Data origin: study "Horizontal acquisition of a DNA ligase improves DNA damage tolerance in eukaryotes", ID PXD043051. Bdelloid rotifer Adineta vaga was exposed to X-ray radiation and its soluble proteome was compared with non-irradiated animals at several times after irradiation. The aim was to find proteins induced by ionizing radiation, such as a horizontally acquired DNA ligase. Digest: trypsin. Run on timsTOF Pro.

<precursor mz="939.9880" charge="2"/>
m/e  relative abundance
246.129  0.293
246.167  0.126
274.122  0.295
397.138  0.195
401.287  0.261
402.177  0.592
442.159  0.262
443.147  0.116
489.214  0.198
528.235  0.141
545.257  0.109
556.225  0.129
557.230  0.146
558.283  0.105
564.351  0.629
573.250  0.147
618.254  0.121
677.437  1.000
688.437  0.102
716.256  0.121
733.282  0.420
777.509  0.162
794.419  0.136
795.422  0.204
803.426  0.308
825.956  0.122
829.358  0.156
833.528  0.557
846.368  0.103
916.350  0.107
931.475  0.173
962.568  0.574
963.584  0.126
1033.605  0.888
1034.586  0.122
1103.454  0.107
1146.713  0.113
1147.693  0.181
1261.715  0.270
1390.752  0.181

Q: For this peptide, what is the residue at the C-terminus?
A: Arginine [R].

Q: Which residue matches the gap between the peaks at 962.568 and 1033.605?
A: The separation is 71.037, consistent with alanine (A) at residue mass 71.037.

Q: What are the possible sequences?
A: C[+57.0215]IQSEDIAEGVLYIIR
Reliability: 99%

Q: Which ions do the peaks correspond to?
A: 246.129 is a2; 274.122 is b2; 401.287 is y3; 402.177 is b3; 489.214 is b4; 564.351 is y4; 618.254 is b5; 677.437 is y5; 716.256 is b6-NH3; 733.282 is b6; 794.419 is y14-H2O(2+); 803.426 is y14(2+); 833.528 is y7; 846.368 is b7; 931.475 is precursor-NH3(2+); 962.568 is y8; 1033.605 is y9; 1261.715 is y11; 1390.752 is y12